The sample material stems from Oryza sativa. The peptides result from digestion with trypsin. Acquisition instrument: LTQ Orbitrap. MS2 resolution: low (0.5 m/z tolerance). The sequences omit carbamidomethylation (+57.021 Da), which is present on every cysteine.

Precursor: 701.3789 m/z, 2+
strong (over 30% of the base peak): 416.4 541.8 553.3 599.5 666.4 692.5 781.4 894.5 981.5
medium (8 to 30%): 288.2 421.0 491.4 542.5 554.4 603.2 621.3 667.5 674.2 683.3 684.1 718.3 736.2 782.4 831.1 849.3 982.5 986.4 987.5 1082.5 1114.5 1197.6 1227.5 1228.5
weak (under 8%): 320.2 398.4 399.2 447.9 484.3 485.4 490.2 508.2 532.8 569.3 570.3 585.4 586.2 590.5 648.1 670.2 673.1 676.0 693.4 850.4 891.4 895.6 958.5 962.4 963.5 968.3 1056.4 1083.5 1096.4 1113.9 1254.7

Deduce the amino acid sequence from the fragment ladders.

Charge 2+ and m/z 701.3789 put the neutral mass of the precursor at 1400.743 Da.

y series read C-terminus first; origin at water plus a proton (19.018):
y2 288.2: +269.2 = a gap, perhaps L/I + R
y3 416.4: +128.2 = K/Q
y4 553.3: +136.9 = H
y5 666.4: +113.1 = L/I
y6 781.4: +115.0 = D
y7 894.5: +113.1 = L/I
y8 981.5: +87.0 = S
y9 1082.5: +101.0 = T
y10 1197.6: +115.1 = D
Step from the final y ion to the whole peptide (MH+): 204.2 = a gap, perhaps F + G, or G + M(+15.99)

b series (read from the N-terminus; start 1.007, a proton):
b(n) 320.2: +319.2 = a gap, perhaps R + Y
b(n) 421.0: +100.8 = T
b(n) 508.2: +87.2 = S
b(n) 621.3: +113.1 = L/I
b(n) 736.2: +114.9 = D
b(n) 849.3: +113.1 = L/I
b(n) 986.4: +137.1 = H
b(n) 1114.5: +128.1 = K/Q
b(n) 1227.5: +113.0 = L/I
From the final b ion to the whole peptide (MH+ minus water): 156.2 = R

Reading, N- to C-terminus: {204.2}DTSLDLH(K/Q)LR (unresolved stretches are given as masses). L stands for leucine or isoleucine, which have the same mass.

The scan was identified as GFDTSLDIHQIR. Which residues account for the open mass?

GF accounts for the 204.2 gap (calc. 204.090).
Total: 1400.705 Da calculated, 1400.743 Da from the precursor.

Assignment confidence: 99%
Peak identities: 288.2 (y2); 320.2 (b3); 399.2 (y3-NH3); 416.4 (y3); 421.0 (b4); 447.9 (y7++); 490.2 (b5-H2O); 491.4 (y8++); 508.2 (b5); 532.8 (y9-H2O++); 541.8 (y9++); 553.3 (y4); 554.4 (y4 M+1); 599.5 (y10++); 603.2 (b6-H2O); 621.3 (b6); 666.4 (y5); 667.5 (y5 M+1); 692.5 (precursor-H2O++); 718.3 (b7-H2O); 736.2 (b7); 781.4 (y6); 782.4 (y6 M+1); 849.3 (b8); 850.4 (b8 M+1); 894.5 (y7); 895.6 (y7 M+1); 963.5 (y8-H2O); 981.5 (y8); 982.5 (y8 M+1); 986.4 (b9); 987.5 (b9 M+1); 1082.5 (y9); 1083.5 (y9 M+1); 1114.5 (b10); 1197.6 (y10); 1227.5 (b11); 1228.5 (b11 M+1)